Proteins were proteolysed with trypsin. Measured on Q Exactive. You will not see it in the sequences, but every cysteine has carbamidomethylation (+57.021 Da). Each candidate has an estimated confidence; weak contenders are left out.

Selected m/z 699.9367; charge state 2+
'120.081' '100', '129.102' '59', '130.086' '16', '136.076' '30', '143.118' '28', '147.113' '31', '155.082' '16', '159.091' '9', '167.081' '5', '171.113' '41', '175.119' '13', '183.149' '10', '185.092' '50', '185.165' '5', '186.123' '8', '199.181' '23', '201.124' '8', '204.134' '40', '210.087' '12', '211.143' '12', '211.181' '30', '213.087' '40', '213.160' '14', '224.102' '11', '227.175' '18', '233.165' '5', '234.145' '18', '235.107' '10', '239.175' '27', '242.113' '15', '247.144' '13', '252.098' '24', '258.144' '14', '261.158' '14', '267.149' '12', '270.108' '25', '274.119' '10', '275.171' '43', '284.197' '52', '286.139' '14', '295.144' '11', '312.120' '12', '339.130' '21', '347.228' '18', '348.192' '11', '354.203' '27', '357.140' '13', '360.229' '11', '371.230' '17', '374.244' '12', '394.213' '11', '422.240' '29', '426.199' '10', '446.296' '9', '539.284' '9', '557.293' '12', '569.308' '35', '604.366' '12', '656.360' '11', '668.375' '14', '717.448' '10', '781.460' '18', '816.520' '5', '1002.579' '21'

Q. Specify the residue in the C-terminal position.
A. Lysine (K)

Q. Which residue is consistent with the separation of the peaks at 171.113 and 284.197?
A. The residue matching the gap of 113.084 is leucine or isoleucine (L/I), residue mass 113.084.

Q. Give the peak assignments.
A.
147.11	y1 +K
234.15	y2 +S
347.23	y3 +L
446.30	y4 +V
604.37	y6 +SA
717.45	y7 +L
816.52	y8 +V
1002.58	y10 +GE
171.11	b2 +GL
284.20	b3 +L
129.10	y1-H2O
130.09	y1-NH3
143.12	a2
258.14	int SAV
286.14	int GEV
371.23	int VLSA

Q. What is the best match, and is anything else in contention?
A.
* GLLIGEVLSAVLSK [high]
Another precursor seems to contribute: DPGSFLLVFFAGK [z=2] - y2 204.13, b2 213.09, b3 270.11, y3 275.17, b4 357.14, y4 422.24, y5 569.31, y6 668.38, y7 781.46